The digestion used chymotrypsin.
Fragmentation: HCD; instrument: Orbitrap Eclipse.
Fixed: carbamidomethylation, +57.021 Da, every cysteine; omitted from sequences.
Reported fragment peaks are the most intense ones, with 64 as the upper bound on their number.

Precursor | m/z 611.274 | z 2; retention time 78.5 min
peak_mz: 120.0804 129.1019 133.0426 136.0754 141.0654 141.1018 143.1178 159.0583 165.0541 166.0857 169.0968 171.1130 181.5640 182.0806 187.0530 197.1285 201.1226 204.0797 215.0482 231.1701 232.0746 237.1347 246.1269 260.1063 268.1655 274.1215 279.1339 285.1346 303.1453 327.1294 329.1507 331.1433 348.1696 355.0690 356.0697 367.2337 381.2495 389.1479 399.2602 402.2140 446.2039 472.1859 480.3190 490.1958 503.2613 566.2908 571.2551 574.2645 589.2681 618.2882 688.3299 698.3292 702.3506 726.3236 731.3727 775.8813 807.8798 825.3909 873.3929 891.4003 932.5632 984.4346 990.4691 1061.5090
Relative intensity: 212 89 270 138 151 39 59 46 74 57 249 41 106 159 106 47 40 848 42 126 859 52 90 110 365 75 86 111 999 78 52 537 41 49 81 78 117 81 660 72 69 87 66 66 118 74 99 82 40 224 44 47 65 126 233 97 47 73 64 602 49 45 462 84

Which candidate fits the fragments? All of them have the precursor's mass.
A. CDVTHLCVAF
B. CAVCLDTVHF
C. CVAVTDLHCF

B. Matched fragment ions of the b and y series: 3 for A, 12 for B and 6 for C.

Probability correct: 99%
Marked peaks: 120.08 (immonium F) | 133.04 (a1) | 143.12 (int(AV-CO)) | 166.09 (y1) | 171.11 (int(AV)) | 201.12 (int(TV)) | 204.08 (a2) | 232.07 (b2) | 237.13 (int(VH)) | 246.13 (int(CL-CO)) | 260.11 (int(VC)) | 274.12 (int(CL)) | 285.13 (y2-H2O) | 303.15 (y2) | 331.14 (b3) | 389.15 (int(CLD)) | 402.21 (y3) | 446.20 (y7++) | 490.20 (int(CLDT)) | 503.26 (y4) | 618.29 (y5) | 731.37 (y6) | 873.39 (y7-H2O) | 891.40 (y7) | 990.47 (y8) | 1061.51 (y9)